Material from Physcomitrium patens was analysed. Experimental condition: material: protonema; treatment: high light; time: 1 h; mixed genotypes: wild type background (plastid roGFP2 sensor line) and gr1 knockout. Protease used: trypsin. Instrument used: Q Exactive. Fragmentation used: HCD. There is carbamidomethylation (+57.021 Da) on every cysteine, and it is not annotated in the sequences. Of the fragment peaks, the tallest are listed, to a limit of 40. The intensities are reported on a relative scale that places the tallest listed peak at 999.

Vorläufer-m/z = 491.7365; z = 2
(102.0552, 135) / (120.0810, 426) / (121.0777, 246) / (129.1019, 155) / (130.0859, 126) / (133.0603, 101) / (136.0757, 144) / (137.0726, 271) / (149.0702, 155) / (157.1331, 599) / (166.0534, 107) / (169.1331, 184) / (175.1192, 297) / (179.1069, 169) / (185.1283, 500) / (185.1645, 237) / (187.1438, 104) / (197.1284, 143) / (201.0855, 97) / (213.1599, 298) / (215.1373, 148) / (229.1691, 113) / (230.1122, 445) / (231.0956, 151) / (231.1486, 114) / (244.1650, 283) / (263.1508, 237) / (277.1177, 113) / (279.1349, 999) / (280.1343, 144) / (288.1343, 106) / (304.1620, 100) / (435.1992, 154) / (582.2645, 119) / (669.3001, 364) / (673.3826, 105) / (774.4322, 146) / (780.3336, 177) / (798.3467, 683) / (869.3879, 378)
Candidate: LAESFMER 99%
Modifications: none | Molecular formula: C42H67N11O14S | Theoretical neutral mass: 981.4590 Da | Mass error: -0.5 ppm | Share of listed intensity explained: 41% | Bonds covered: 7 of 7 | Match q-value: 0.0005 | Measured neutral mass: 981.458 Da
Peak assignments: 175.12 = y1; 304.16 = y2; 435.20 = y3; 582.26 = y4; 669.30 = y5; 798.35 = y6; 869.39 = y7; 185.13 = b2; 780.33 = y6-18; 157.13 = a2; 102.06 = imm E; 120.08 = imm F